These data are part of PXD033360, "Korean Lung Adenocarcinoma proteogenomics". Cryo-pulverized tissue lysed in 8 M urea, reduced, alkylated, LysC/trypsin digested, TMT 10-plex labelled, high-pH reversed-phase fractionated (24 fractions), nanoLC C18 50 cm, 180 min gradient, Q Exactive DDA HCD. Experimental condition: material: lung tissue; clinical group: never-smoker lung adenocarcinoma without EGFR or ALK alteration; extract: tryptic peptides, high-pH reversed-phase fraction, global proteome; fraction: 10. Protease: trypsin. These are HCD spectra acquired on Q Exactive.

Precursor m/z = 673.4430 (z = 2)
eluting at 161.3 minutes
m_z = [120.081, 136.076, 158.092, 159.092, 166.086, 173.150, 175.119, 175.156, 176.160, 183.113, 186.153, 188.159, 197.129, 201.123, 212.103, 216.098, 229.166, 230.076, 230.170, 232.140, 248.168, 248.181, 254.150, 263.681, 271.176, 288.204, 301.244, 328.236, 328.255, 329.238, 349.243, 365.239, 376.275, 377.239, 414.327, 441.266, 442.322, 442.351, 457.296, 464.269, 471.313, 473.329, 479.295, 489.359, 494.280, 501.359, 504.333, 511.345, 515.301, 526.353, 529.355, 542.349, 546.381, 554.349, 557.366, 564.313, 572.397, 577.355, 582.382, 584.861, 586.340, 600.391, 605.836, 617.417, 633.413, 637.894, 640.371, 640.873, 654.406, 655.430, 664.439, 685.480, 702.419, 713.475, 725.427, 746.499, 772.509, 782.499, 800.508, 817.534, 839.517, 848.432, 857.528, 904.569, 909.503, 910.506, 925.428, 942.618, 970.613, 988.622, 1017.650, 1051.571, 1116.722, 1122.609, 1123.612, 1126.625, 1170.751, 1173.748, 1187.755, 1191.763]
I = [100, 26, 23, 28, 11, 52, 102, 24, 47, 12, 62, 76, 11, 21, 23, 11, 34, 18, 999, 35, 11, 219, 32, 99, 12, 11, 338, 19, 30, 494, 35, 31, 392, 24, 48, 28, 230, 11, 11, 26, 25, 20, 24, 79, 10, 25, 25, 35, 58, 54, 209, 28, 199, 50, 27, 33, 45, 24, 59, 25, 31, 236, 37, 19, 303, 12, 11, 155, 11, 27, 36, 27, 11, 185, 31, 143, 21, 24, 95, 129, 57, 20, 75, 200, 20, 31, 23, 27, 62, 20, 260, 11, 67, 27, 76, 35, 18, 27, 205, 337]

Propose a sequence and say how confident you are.
(tmt)-VLSALSGLK(tmt) 99%

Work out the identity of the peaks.
376.28 = y1, 489.36 = y2, 546.38 = y3, 633.41 = y4, 746.50 = y5, 817.53 = y6, 904.57 = y7, 1017.65 = y8, 329.24 = b1, 442.32 = b2, 529.36 = b3, 600.39 = b4, 713.48 = b5, 800.51 = b6, 857.53 = b7, 970.61 = b8, 365.24 = y5-NH3 2+, 511.35 = b3-H2O, 582.38 = b4-H2O, 782.50 = b6-H2O, 839.52 = b7-H2O, 301.24 = a1, 414.33 = a2, 501.36 = a3, 572.40 = a4, 685.48 = a5, 772.51 = a6, 942.62 = a8, 664.44 = precursor-H2O 2+, 183.11 = internal LS-H2O, 201.12 = internal LS, 230.17 = intact tag

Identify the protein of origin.
DNA-directed RNA polymerase II subunit RPB3 (POLR2C, P19387), residues 245 to 253.